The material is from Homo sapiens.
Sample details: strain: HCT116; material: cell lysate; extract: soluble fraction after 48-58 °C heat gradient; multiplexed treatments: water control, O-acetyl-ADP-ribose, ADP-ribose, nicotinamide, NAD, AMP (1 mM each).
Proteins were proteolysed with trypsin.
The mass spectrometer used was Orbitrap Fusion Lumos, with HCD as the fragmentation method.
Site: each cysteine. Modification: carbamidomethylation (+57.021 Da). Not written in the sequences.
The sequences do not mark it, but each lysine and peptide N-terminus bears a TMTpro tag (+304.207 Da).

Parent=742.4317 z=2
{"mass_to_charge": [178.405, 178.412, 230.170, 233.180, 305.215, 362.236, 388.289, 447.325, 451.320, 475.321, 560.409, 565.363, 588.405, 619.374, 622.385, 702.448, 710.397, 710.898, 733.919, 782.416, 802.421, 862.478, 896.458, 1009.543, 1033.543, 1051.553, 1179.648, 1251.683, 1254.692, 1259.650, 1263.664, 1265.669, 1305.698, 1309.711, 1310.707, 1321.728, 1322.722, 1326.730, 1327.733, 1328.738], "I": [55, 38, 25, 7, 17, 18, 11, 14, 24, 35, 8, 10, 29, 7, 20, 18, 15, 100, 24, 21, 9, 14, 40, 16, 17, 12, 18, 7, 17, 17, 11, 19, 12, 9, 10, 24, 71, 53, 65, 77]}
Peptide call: GLINCGNK
Probability correct: 0.99
Alternatives: n/a
Modifications: only the fixed ones
Chemical formula: C51[13C]14H112N14[15N]4O18S
Calculated mass: 1482.8474 Da
Share of listed intensity explained: 32%
Cleavages seen: 7 of 7
Protein's organism: Homo sapiens
Peptide ends: one end was not made by the enzyme
Matched peaks:
305.215 → intact tag
362.236 → b1+
447.325 → a2+
451.320 → y1+
475.321 → b2+
560.409 → a3+
565.363 → y2+
588.405 → b3+
622.385 → y3+
702.448 → b4+
733.919 → p-NH3++
782.416 → y4+
862.478 → b5+
896.458 → y5+
1009.543 → y6+
1033.543 → b7+